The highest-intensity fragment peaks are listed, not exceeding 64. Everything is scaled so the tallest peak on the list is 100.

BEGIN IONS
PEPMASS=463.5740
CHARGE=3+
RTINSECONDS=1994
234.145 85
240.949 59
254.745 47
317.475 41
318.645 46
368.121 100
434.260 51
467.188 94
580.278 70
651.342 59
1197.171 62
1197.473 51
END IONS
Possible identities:
  IDDHVIFDSLSK | 0.90
Modifications: none
Elemental formula: C62H97N15O21
Monoisotopic mass: 1387.6983 Da
Error: +1.3 ppm
Backbone bonds with an ion: 3 of 11
Neutral mass: 1387.700 Da
Marked peaks: y2 at 234.145, internal DDH at 368.121, y4 at 434.260, internal DDHV at 467.188, b5 at 580.278

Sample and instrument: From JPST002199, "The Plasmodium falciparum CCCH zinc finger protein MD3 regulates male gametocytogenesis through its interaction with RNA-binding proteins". Conditions of this sample: organism: Plasmodium falciparum. Proteolysis was carried out with trypsin. The peptide ions were fragmented by HCD.